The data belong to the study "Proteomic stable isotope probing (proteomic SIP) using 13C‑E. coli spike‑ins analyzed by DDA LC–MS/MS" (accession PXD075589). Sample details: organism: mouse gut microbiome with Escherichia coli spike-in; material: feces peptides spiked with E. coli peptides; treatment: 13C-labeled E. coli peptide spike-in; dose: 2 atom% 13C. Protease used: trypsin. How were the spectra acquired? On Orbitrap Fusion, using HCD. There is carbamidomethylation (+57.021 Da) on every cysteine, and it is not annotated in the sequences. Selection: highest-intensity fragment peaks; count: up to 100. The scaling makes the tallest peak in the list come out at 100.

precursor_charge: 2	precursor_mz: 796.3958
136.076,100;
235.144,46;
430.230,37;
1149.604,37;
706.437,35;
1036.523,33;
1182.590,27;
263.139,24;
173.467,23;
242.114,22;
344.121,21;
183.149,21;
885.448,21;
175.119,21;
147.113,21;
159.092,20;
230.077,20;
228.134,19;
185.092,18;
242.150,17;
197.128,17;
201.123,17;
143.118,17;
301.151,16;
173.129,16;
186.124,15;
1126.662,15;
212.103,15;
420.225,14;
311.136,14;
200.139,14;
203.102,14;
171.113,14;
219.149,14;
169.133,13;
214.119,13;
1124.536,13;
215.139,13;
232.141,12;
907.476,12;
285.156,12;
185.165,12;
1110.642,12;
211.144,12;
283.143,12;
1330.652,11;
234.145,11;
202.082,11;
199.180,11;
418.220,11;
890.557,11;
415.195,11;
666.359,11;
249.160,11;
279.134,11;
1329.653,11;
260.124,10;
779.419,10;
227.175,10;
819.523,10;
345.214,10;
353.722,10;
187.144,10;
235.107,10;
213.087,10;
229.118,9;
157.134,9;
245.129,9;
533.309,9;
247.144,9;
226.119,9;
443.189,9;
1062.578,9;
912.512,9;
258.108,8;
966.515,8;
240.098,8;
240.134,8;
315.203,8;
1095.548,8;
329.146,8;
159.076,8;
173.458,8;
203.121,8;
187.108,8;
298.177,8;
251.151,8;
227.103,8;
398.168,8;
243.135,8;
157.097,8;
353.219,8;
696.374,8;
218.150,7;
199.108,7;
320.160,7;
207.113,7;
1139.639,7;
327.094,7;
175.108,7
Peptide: NDGGVIEQTFLWGR
Probability: 99%
Other candidates: none found
Formula: C71H106N20O22 | Precursor error: -1.3 ppm | Share of listed intensity explained: 17% | Precursor neutral mass: 1590.777 Da | Peptide ends: one end was not made by the enzyme | Order not fixed by the main ion series: N1-D2, T9-L11
Interpreted peaks:
159.09	immonium W
175.12	y1
202.08	a2
230.08	b2
232.14	y2
327.09	b4-NH3
344.12	b4
415.20	a5
418.22	y3
443.19	b5
779.42	y6
907.48	y7
1036.52	y8
1149.60	y9